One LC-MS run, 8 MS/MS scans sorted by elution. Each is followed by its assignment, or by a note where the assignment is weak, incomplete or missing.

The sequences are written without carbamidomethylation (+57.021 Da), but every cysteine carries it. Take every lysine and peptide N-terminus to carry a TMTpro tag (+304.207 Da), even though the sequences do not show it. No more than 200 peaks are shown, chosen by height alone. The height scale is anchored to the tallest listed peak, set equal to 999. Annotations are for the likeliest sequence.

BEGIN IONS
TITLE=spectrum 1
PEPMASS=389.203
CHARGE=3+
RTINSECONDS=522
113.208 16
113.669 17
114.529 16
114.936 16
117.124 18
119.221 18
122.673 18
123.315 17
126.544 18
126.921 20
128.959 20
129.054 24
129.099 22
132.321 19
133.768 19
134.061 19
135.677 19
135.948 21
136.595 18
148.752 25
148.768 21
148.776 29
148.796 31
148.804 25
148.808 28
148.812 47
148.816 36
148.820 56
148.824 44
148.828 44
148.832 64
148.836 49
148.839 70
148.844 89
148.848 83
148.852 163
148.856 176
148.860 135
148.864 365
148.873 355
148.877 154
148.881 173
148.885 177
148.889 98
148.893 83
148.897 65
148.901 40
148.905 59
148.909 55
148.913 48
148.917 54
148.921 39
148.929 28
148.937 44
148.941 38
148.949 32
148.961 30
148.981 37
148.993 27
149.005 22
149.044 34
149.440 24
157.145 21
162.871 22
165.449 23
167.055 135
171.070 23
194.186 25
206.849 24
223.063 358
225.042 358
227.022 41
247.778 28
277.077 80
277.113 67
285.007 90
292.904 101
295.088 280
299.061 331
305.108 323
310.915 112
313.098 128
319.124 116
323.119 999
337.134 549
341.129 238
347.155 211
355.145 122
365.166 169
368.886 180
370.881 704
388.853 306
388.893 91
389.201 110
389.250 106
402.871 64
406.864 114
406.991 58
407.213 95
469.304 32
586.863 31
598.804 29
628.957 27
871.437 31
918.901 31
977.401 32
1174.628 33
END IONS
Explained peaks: -
Candidate peptides: not identified
Precursor neutral mass: 1164.587 Da

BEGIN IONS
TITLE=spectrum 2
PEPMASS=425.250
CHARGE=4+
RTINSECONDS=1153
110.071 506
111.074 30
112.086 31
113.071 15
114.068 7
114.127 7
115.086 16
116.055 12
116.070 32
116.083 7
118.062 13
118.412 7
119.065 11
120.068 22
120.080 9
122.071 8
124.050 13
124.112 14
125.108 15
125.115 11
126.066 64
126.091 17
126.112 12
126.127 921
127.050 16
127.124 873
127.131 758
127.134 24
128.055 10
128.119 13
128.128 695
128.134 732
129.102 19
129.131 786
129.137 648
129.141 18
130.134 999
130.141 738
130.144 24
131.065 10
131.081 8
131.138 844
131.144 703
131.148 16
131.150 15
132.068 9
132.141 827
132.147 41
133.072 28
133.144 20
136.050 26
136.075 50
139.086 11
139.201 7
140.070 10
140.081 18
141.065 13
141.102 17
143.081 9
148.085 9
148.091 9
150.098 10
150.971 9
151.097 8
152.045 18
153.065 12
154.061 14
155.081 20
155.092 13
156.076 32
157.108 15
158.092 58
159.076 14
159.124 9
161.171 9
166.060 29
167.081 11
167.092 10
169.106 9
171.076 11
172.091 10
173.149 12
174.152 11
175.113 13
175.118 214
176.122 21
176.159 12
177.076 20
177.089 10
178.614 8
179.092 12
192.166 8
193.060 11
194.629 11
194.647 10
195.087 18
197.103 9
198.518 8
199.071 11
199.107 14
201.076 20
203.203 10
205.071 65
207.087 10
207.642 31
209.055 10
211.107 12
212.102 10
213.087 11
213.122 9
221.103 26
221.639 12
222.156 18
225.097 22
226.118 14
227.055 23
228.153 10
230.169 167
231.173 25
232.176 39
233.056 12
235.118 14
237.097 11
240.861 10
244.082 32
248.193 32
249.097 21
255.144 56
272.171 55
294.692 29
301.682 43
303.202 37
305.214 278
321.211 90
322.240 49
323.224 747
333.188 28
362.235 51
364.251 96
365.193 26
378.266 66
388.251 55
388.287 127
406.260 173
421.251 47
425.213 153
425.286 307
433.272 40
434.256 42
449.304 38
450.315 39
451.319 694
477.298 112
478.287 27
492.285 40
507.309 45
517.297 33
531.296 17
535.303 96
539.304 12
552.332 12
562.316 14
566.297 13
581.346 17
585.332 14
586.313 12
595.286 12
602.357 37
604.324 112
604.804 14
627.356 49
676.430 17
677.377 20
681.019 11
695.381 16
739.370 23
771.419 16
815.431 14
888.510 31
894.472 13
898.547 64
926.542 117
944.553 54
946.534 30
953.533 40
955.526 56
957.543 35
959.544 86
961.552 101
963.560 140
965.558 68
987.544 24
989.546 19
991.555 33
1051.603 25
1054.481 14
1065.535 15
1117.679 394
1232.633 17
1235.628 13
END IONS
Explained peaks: -
Candidate peptides: not identified
Precursor neutral mass: 1696.971 Da

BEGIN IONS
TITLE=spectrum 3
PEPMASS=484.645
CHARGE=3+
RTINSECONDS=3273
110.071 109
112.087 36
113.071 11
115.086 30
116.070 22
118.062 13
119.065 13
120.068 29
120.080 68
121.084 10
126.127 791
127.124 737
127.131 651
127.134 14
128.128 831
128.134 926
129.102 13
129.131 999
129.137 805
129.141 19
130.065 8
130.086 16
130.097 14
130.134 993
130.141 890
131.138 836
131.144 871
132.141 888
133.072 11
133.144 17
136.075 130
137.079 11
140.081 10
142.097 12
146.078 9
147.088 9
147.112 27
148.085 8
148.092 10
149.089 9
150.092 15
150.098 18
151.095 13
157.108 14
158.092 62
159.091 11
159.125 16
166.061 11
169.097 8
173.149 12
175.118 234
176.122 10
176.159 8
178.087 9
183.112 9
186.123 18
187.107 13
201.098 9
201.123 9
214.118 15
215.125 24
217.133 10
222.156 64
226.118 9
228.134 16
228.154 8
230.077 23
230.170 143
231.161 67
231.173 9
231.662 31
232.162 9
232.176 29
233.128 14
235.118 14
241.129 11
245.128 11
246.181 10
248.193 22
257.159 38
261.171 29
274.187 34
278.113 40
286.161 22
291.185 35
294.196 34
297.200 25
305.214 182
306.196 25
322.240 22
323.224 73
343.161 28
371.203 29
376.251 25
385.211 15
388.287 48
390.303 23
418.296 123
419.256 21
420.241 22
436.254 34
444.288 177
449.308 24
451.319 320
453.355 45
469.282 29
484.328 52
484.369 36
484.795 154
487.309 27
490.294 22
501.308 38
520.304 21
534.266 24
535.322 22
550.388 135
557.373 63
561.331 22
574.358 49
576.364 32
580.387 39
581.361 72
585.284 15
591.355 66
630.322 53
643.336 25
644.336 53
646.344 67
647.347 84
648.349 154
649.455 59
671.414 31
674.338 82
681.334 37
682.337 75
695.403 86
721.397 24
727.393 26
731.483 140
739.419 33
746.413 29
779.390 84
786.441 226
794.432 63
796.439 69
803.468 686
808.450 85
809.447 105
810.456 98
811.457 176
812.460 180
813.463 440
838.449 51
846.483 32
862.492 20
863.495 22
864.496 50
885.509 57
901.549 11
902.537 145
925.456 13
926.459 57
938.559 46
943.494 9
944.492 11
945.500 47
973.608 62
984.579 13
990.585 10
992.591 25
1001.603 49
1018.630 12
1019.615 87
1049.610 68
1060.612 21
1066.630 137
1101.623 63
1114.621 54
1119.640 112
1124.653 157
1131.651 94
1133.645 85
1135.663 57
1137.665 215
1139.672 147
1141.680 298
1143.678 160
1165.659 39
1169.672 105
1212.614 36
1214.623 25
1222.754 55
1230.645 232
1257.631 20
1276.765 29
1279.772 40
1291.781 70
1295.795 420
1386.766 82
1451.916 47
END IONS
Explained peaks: tag reporter 129.131, tag reporter 130.134, tag reporter 128.134, tag reporter 130.141, tag reporter 132.141, tag reporter 131.144, tag reporter 131.138, tag reporter 128.128, tag reporter 129.137, tag reporter 126.127, tag reporter 127.124, b4 803.468, tag reporter 127.131, y1 451.319, b4-NH3 786.441, intact tag 305.214, b5 902.537, y2 550.388, b1²⁺ 231.161, b2-NH3 557.373, a6 973.608, y3 649.455, b5-NH3 885.509, b6 1001.603, p 1451.916, b6²⁺ 501.308, immonium R-NH3 112.087, b3-NH3 671.414, b1²⁺ iso1 231.662, int(LND) 343.161, tag reporter 129.141, tag reporter 133.144, tag reporter 127.134, b6-NH3 984.579, b1²⁺ iso2 232.162
Candidate peptides:
#1 RLNDVVK (0.45)
Precursor neutral mass: 1450.913 Da

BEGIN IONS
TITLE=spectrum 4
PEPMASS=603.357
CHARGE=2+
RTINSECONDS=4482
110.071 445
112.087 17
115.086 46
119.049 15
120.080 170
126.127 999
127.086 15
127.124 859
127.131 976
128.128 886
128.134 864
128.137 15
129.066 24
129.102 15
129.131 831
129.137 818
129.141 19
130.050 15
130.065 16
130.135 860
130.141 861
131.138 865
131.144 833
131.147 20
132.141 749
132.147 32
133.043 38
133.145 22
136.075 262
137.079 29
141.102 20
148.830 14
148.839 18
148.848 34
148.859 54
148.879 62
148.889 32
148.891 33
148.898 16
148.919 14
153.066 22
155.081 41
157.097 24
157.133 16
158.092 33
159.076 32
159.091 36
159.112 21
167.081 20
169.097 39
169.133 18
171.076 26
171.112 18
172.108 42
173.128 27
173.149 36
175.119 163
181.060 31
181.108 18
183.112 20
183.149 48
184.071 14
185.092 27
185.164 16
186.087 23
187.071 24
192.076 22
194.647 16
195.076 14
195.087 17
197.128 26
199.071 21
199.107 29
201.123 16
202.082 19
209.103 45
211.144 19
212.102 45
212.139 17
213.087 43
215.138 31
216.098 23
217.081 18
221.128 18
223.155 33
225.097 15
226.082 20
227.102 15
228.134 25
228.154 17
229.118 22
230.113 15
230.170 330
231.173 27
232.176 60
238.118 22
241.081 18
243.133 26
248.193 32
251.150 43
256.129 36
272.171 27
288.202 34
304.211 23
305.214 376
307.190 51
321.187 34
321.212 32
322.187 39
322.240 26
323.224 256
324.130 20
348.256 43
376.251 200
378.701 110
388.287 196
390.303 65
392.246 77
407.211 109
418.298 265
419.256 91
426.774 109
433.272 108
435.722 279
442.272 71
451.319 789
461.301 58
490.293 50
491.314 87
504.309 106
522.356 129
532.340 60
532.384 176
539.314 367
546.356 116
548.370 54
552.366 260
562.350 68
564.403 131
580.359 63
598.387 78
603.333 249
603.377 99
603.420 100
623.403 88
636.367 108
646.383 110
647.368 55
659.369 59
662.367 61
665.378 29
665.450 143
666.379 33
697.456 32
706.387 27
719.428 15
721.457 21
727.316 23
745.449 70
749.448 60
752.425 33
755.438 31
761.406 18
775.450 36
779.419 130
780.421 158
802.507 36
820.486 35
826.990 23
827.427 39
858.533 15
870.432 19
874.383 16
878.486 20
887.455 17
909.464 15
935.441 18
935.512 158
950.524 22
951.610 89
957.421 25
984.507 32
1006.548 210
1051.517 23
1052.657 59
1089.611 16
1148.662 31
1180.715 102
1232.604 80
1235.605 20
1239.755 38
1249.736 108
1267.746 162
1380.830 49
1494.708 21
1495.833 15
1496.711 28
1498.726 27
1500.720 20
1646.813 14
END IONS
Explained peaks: -
Candidate peptides: unidentified
Precursor neutral mass: 1204.699 Da
A peptide near this m/z would explain some peaks: AYPLADAHLTK, charge 3, m/z 603.36; its peaks: y1 451.319, b2 539.314, y2 552.366, b3 636.367, y3 665.450, b4 749.448, y4 802.507, b5 820.486, b6 935.512, b7 1006.548

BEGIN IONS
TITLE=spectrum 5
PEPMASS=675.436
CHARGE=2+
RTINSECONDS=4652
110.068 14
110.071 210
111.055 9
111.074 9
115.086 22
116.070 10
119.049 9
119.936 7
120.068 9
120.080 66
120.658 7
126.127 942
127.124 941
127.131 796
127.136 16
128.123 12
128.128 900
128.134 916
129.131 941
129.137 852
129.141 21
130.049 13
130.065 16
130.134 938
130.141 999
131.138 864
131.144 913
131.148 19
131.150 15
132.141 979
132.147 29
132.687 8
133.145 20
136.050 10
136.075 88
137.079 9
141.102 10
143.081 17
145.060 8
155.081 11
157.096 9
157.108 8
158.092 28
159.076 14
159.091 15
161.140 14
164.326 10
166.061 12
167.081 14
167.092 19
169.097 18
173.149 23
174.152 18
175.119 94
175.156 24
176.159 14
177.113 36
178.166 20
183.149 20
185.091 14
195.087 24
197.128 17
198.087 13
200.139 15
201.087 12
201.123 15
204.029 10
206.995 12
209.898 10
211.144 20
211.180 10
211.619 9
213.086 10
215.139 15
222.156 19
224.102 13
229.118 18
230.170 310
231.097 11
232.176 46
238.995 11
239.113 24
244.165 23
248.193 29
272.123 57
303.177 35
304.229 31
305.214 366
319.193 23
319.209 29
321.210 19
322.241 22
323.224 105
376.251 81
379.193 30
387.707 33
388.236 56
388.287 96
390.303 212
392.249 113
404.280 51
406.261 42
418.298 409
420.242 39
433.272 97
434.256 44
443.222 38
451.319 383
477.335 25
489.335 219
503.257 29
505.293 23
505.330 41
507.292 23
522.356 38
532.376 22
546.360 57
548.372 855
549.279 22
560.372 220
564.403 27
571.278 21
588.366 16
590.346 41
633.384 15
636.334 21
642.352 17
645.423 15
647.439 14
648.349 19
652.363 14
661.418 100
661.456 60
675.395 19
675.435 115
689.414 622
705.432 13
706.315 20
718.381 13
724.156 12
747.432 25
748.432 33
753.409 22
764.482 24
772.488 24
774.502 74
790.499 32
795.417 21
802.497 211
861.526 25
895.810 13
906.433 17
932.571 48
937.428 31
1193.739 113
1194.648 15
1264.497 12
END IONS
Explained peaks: tag reporter 130.141, tag reporter 132.141, tag reporter 126.127, tag reporter 129.131, tag reporter 127.124, tag reporter 130.134, tag reporter 128.134, tag reporter 131.144, tag reporter 128.128, tag reporter 131.138, y2 548.372, tag reporter 129.137, tag reporter 127.131, b4 689.414, b1 418.298, y1 451.319, intact tag 305.214, b3 560.372, b2 489.335, a1 390.303, b5 802.497, p²⁺ 675.435, a4 661.418, a5 774.502, y3 661.456, int(AAE) 272.123, y6 932.571, y4 790.499, tag reporter 132.147, y4-H2O 772.488, int(AA-CO) 115.086, a3 532.376, tag reporter 129.141, int(IP-CO) 183.149, int(IP) 211.144, tag reporter 133.145, tag reporter 131.148, int(AA) 143.081, tag reporter 127.136, tag reporter 131.150, tag reporter 128.123, int(AE) 201.087
Candidate peptides:
#1 IAAEIPK (0.85)
Cleavages seen: 6 of 6
Precursor neutral mass: 1348.857 Da
Order not fixed by the main ion series: none

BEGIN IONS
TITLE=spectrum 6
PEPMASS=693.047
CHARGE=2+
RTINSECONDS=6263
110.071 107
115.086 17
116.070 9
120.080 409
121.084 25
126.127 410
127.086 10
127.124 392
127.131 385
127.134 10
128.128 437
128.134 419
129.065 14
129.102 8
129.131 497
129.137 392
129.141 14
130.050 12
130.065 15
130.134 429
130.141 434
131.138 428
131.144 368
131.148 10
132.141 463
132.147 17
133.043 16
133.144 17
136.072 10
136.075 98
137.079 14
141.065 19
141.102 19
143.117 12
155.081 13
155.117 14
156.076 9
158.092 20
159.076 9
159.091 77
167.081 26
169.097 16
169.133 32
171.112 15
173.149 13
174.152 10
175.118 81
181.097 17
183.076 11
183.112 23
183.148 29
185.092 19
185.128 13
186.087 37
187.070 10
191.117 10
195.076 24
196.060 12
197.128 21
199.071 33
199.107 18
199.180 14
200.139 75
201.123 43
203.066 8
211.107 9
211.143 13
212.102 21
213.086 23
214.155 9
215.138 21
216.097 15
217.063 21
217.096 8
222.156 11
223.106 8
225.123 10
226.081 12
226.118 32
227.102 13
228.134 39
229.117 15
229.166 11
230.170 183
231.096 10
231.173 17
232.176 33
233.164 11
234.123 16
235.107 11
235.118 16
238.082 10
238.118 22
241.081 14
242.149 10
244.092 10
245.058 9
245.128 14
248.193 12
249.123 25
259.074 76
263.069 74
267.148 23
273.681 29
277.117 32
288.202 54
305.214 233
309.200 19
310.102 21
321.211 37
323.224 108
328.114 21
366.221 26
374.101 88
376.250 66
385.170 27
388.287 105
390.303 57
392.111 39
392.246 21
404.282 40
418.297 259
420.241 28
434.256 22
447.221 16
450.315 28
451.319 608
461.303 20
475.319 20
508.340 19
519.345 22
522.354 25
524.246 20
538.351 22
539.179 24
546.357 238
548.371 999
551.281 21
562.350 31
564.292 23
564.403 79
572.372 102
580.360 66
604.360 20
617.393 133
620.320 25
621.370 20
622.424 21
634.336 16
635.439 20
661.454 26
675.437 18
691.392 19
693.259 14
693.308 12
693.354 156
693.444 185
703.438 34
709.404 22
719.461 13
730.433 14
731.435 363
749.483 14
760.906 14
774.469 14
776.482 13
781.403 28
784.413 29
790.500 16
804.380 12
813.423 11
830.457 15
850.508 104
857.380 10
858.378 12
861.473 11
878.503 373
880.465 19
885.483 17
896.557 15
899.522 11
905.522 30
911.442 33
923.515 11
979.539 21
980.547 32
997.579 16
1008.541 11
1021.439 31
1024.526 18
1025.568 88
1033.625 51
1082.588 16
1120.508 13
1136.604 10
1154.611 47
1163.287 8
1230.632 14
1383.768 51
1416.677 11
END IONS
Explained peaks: -
Candidate peptides: unidentified
Precursor neutral mass: 1384.079 Da
A peptide near this m/z would explain some peaks: LQANFFEM[+15.9949]DIPK, charge 3, m/z 693.05; its peaks: y1 451.319, b2 546.357, y2 548.371, b3 617.393, y3 661.454, b4 731.435, y4 776.482, b5 878.503, y5 923.515, b6 1025.568, b7 1154.611, b9 1416.677

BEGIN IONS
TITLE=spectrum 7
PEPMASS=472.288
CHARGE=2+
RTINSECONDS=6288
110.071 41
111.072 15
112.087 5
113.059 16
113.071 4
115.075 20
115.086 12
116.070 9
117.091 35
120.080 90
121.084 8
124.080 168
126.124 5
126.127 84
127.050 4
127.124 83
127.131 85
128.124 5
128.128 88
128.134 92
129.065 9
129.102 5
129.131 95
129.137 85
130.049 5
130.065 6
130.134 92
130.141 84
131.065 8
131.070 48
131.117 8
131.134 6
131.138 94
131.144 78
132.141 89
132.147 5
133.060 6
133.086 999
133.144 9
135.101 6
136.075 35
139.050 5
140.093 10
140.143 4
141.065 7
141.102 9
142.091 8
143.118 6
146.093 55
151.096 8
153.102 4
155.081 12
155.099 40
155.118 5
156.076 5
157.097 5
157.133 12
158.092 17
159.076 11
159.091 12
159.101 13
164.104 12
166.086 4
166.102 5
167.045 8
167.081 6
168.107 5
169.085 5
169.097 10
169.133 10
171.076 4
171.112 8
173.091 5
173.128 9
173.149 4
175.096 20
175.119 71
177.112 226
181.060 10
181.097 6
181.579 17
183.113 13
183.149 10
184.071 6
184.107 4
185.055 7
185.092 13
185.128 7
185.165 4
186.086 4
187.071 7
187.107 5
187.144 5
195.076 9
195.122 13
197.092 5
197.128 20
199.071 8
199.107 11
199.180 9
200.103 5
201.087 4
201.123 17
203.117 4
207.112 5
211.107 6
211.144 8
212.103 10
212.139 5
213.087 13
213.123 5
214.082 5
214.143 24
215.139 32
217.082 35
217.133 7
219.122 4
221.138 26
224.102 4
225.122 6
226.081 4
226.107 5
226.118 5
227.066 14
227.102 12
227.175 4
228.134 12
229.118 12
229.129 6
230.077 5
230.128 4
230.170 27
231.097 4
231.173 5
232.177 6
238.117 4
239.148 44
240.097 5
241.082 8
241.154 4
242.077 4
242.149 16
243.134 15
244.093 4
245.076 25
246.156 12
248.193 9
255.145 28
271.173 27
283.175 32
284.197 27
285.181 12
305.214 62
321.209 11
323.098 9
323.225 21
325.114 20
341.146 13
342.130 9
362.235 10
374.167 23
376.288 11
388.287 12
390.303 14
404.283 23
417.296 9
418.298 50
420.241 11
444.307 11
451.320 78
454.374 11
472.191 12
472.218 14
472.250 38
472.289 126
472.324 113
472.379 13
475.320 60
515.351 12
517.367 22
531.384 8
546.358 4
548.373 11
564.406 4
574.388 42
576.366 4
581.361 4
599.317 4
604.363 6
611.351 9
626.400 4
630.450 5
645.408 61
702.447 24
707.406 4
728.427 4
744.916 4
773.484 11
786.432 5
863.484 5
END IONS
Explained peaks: -
Candidate peptides: no peptide assigned
Precursor neutral mass: 942.561 Da

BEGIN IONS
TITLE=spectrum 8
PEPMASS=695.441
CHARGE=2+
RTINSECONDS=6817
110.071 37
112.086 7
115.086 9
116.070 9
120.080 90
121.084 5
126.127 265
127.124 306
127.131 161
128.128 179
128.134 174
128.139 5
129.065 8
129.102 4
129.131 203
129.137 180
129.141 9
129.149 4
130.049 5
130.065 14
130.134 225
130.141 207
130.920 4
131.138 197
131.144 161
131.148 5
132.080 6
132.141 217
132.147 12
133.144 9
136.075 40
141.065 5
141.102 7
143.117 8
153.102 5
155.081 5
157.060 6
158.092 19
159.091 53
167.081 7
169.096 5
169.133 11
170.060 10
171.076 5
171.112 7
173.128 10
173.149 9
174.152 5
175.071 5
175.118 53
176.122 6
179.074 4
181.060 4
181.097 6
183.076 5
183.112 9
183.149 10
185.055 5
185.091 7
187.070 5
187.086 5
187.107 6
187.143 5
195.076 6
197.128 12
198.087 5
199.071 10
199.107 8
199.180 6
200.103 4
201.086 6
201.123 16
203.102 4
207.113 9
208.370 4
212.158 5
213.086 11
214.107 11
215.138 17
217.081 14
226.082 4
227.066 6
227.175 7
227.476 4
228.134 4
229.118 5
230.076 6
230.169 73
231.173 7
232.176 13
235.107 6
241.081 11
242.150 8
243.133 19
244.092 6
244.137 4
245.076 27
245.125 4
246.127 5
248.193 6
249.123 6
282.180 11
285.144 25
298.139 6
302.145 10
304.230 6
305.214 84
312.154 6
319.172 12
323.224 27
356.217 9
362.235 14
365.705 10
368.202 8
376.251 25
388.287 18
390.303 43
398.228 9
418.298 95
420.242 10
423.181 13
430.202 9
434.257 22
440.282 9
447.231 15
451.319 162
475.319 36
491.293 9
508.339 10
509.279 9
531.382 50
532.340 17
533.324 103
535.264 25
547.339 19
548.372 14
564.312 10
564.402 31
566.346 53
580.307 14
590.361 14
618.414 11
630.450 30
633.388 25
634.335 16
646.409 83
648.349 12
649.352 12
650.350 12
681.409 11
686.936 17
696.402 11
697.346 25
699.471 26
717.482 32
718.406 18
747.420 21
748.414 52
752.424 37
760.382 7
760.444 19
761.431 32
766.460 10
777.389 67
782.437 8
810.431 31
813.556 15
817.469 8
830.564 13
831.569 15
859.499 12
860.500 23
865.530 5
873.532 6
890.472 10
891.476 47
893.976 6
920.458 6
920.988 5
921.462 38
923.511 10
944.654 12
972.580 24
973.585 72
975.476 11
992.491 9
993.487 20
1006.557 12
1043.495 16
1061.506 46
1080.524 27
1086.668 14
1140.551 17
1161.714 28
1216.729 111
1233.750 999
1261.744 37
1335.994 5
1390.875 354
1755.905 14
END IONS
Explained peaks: -
Candidate peptides: unknown
Precursor neutral mass: 1388.867 Da
A peptide near this m/z would explain some peaks: GLGTDEDSLIEIICSR, charge 3, m/z 694.69; its peaks: y1 175.118, b2 475.319, b3 532.340, y4 535.264, b4 633.388, y5 648.349, b5 748.414, y6 777.389, y7 890.472, b7 992.491

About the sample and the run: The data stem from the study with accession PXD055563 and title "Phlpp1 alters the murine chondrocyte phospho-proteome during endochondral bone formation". The sample was prepared from Mus musculus. Recorded for this sample: material: chondrocytes; extract: total protein (unenriched); fraction: 10. Protease for the digest: trypsin. Which instrument? Orbitrap Fusion Lumos.